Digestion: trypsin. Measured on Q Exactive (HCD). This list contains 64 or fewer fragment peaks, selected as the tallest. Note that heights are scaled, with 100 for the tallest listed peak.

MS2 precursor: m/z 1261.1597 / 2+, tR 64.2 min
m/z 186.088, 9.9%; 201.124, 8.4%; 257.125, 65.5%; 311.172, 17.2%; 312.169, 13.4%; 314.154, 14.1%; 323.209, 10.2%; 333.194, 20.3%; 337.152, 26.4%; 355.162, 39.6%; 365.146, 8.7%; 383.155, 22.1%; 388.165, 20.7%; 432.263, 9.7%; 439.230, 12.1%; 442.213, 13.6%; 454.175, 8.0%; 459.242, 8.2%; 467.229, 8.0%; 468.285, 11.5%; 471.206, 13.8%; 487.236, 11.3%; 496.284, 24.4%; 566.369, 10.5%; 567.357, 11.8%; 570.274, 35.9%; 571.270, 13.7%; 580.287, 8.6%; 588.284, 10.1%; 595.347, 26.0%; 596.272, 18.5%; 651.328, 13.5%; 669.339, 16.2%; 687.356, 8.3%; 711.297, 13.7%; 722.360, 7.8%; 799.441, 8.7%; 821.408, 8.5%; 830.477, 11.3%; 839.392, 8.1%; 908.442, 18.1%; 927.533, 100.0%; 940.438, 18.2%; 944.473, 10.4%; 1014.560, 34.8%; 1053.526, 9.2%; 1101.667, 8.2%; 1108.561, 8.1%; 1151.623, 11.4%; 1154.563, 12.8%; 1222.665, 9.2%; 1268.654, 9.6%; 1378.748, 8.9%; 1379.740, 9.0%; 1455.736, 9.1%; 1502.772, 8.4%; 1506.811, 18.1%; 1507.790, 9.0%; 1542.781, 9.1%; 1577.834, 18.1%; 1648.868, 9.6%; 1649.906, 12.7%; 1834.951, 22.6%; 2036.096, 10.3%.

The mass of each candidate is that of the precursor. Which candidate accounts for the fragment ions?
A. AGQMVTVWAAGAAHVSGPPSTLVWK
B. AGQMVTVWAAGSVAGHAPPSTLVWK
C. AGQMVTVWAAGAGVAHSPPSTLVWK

(C)
Matched b and y fragment ions: 15 for A, 14 for B and 18 for C.

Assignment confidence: 0.99
Peak annotations:
333.194 y2+
432.263 y3+
830.477 y7+
927.533 y8+
1014.560 y9+
1151.623 y10+
1222.665 y11+
1378.748 y13+
1506.811 y15+
1577.834 y16+
1648.868 y17+
1834.951 y18+
257.125 b3+
388.165 b4+
487.236 b5+
588.284 b6+
687.356 b7+
944.473 b9+
570.274 b6-H2O+
669.339 b7-H2O+
459.242 a5+
186.088 int. GQ
201.124 int. VT
595.347 int. PPSTLV
1379.740 y13+ M+1